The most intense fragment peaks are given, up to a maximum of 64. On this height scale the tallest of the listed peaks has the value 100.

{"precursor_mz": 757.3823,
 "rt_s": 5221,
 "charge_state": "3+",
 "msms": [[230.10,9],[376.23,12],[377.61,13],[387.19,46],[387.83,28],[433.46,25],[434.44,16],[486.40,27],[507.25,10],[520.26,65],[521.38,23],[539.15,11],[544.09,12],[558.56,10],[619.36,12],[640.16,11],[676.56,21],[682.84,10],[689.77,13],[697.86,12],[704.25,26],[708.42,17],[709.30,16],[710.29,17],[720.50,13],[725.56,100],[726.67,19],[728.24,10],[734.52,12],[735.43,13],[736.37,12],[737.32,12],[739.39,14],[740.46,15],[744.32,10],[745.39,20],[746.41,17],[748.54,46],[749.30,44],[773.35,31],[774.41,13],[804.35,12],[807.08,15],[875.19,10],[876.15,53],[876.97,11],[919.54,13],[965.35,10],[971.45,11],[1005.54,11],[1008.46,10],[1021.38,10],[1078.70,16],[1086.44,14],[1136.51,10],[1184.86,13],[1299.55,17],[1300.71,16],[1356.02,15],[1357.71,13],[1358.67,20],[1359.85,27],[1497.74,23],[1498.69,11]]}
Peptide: NRFDVEPYYDPTPGVSGK(tmt), probability 0.99
Mods: a TMT 6/10/11-plex tag on K18
Chemical formula: C100[13C]4H153N24[15N]O32
Mass error: +1.4 ppm
Intensity explained: 41%
Bonds covered: 10 of 17
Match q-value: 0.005
Protein: Narbonolide/10-deoxymethynolide synthase PikA1 (PAPYR_8948, A0ABQ8U9J5)
Residues: 13687-13704
Species: Paratrimastix pyriformis
Observed mass: 2269.125 Da
Peak assignments: 376.23 [y1] | 387.19 [y6++] | 433.46 [y2] | 486.40 [y8++] | 520.26 [y3] | 521.38 [y3 isotope] | 544.09 [y9++] | 619.36 [y4] | 676.56 [y5] | 740.46 [b12-H2O++] | 744.32 [b6-NH3] | 773.35 [y6] | 774.41 [y6 isotope] | 876.15 [b15++] | 919.54 [b16++] | 971.45 [y8] | 1021.38 [b8] | 1078.70 [y17++] | 1086.44 [y9] | 1299.55 [b10] | 1300.71 [b10 isotope] | 1497.74 [b12] | 1498.69 [b12 isotope]

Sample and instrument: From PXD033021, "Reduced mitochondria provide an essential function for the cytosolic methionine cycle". The biological source of the sample is Paratrimastix pyriformis. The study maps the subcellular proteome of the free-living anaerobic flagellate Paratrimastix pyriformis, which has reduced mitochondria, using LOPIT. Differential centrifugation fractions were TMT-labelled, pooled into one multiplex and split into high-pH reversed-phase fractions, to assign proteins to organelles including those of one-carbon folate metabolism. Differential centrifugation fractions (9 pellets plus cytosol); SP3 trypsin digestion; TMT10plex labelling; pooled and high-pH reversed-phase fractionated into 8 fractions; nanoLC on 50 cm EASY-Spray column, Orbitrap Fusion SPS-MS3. Recorded for this sample: material: cells; tmt channels: differential centrifugation subcellular fractions (LOPIT). The sample was digested using trypsin. Fragment spectra were generated by CID and measured on Orbitrap Fusion. Fragments were measured at unit resolution, so match them within 0.5 m/z.